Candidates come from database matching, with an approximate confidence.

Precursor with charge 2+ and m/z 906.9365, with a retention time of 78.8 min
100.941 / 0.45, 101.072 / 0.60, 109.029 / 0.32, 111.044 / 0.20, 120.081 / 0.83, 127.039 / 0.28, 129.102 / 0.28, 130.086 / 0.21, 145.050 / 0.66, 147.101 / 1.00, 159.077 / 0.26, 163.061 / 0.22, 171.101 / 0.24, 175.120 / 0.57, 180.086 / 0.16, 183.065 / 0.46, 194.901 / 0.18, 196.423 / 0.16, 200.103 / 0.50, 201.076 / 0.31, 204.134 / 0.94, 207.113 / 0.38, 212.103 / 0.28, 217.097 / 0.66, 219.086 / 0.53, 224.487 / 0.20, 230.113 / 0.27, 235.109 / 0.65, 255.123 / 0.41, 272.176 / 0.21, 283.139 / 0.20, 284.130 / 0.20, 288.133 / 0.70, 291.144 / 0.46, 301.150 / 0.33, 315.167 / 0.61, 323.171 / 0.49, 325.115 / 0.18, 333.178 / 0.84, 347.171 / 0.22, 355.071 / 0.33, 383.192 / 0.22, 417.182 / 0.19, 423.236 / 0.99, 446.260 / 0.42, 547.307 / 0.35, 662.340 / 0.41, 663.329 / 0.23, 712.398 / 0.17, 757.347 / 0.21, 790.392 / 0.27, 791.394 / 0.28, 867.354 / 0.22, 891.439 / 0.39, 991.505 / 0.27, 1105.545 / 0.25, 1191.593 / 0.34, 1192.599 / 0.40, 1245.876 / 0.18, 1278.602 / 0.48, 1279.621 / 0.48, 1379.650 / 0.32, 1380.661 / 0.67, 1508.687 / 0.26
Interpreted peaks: y2 +GK = 204.134, y3 +E = 333.178, y4 +I = 446.260, y5 +T = 547.307, y6 +D = 662.340, y7 +Q = 790.392, y11 = 1191.593, y12 +S = 1278.602, y13 +T = 1379.650, b2 +FS = 235.109, y1-H2O = 129.102, y1-NH3 = 130.086, y3-H2O = 315.167, b2-H2O = 217.097, b3-H2O = 288.133, b4-NH3 = 417.182, a2 = 207.113, internal AQT-H2O = 283.139, internal AQT = 301.150, Imm-Q = 101.072, Imm-F = 120.081, y7 13C = 791.394, y11 13C = 1192.599
Proposed sequence: FSAQTSSNSLQDTIEGK
Est. probability: 99%
Close rivals: n/a
Molecular formula: C75H121N21O31; Bond coverage: 10 of 16; Protein's organism: Chlamydomonas reinhardtii; Precursor neutral mass: 1811.858 Da; Cleavage: one end was not made by the enzyme; Order not fixed by the main ion series: F1-S2, A3-Q4, S7-L10, G16-K17

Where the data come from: This one is from Chlamydomonas reinhardtii. Experimental condition: strain: 21gr (CC-1690, mt+); genotype: wild type; material: cilia. Proteins were cut into peptides with trypsin. The peptide ions were fragmented by HCD; the mass spectrometer was Q Exactive HF.